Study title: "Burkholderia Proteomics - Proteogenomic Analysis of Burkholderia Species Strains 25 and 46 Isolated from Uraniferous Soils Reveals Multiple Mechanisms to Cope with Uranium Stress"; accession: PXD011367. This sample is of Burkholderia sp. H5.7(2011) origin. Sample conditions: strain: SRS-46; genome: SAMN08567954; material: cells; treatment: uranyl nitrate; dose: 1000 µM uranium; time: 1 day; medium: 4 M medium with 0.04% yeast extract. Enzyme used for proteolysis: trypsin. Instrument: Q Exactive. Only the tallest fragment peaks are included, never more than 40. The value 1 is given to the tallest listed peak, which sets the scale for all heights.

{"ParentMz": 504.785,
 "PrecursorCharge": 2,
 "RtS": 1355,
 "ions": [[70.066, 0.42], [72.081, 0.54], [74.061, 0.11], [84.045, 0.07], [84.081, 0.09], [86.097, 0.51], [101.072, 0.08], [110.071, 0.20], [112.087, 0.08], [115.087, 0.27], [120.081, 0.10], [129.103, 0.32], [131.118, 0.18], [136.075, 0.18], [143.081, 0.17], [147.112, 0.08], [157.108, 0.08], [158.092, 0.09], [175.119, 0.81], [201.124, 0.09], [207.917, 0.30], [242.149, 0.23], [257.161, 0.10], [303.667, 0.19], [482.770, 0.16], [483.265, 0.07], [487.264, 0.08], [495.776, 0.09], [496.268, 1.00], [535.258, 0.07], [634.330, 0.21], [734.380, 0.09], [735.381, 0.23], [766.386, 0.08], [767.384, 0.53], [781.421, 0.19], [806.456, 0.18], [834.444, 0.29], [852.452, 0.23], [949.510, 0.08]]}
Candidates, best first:
#1 RAGSYVTVR, firm, 99%
Chemical formula: C43H73N15O13 | Monoisotopic mass: 1007.5512 Da | Matched intensity: 51% | Bond coverage: 6 of 8 | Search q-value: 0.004 | Observed mass: 1007.555 Da | Order taken from the database: G3-Y5
Assigned peaks: {"immonium V": 72.081, "immonium T": 74.061, "immonium R-NH3": 112.087, "immonium Y": 136.075, "y1-H2O": 157.108, "y1-NH3": 158.092, "y1": 175.119, "internal VT": 201.124, "y2-NH3": 257.161, "prec-H2O 2+": 495.776, "prec-NH3 2+": 496.268, "b5": 535.258, "b6": 634.330, "b7": 735.381, "y7": 781.421, "a8": 806.456, "b8": 834.444, "y8": 852.452}